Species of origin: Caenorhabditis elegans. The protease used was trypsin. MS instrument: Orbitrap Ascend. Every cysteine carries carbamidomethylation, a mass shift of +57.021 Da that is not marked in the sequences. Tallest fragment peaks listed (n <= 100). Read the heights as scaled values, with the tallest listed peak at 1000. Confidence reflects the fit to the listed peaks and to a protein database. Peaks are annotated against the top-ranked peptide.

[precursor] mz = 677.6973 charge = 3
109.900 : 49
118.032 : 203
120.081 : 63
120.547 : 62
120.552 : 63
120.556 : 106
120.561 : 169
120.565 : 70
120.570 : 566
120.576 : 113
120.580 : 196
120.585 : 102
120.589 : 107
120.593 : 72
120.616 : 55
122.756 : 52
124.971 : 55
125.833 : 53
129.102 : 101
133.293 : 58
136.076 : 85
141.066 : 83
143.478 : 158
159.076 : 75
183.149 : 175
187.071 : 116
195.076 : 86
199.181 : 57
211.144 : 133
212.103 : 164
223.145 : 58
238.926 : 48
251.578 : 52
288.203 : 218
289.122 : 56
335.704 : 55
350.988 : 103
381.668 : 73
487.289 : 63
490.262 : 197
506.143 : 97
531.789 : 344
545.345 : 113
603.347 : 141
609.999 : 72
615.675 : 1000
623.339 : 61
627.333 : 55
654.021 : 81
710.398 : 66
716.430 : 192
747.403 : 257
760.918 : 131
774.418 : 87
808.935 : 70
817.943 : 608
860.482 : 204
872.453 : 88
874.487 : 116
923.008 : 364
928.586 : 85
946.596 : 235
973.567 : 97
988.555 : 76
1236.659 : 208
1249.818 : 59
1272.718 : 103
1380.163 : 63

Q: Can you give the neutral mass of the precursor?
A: 2030.070 Da. Working: subtract the proton mass 1.00728 from the m/z, then multiply by 3.

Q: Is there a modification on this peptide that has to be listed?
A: None to report.

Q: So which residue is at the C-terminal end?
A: K = lysine.

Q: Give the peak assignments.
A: 615.675 y16+++, 817.943 y14++, 923.008 y16++, 747.403 y6, 860.482 y7, 760.918 y13++, 187.071 b2, 874.487 y15++, 545.345 y4, 1272.718 y11, 129.102 y1-H2O, 973.567 y8, 654.021 y17+++, 159.076 a2, 808.935 y14-H2O++, 710.398 y12++, 120.081 immonium F, 487.289 y8++

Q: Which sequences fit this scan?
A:
  ADPINTFAEVLISDLREK: 0.99